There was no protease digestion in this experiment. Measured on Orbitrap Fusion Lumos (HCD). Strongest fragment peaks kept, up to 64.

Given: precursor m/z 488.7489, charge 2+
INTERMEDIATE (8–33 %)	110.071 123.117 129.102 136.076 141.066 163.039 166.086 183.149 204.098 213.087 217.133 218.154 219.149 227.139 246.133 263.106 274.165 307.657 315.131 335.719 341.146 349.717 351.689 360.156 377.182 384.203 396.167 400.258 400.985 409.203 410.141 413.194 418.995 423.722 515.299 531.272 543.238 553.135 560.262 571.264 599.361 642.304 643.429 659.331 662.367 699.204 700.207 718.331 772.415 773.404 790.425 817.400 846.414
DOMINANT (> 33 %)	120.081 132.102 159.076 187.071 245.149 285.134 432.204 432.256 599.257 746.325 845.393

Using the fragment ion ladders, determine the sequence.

The precursor ion (m/z 488.7489, charge 2+) has a neutral mass of 975.483 Da.

Starting from water plus a proton (19.018), the y series reads from the C-terminus:
y1 132.102: +113.084 = L/I
y? 515.299: +383.197 = a gap (residues unknown)
y? 662.367: +147.068 = F
y? 790.425: +128.058 = Q
How far from the last y ion to MH+? 186.07 = a mass that would fit W, or A + D, or E + G

b ladder as read from the N-terminus, with a proton (1.007) as the base:
b? 187.071: +186.064 = a mass that would fit W, or A + D, or E + G
b? 315.131: +128.060 = Q
b? 599.257: +284.126 = a mass that would fit F + H
b? 746.325: +147.068 = F
b? 845.393: +99.068 = V
Interval from the last b ion to the full peptide (MH+ less H2O): 113.09 = L/I

b 599.257 plus y 515.299 differs from the neutral mass plus two protons by 137.06 = H

Together the steps give <186.064>QFHFVL, with each open stretch written as its mass. I and L are not distinguished.

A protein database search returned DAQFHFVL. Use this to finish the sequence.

The gap of 186.064 is DA, calculated 186.064.
Whole peptide: calculated 975.481 Da, measured 975.483.

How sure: confident
Peaks accounted for: 132.102 [y1]; 515.299 [y4]; 662.367 [y5]; 790.425 [y6]; 187.071 [b2]; 315.131 [b3]; 599.257 [b5]; 746.325 [b6]; 845.393 [b7]; 773.404 [y6-NH3]; 159.076 [a2]; 571.264 [a5]; 718.331 [a6]; 817.400 [a7]; 384.203 [internal HFV]; 413.194 [internal QFH]; 432.204 [internal FHF]; 531.272 [internal FHFV]; 560.262 [internal QFHF]; 110.071 [Imm-H]; 120.081 [Imm-F]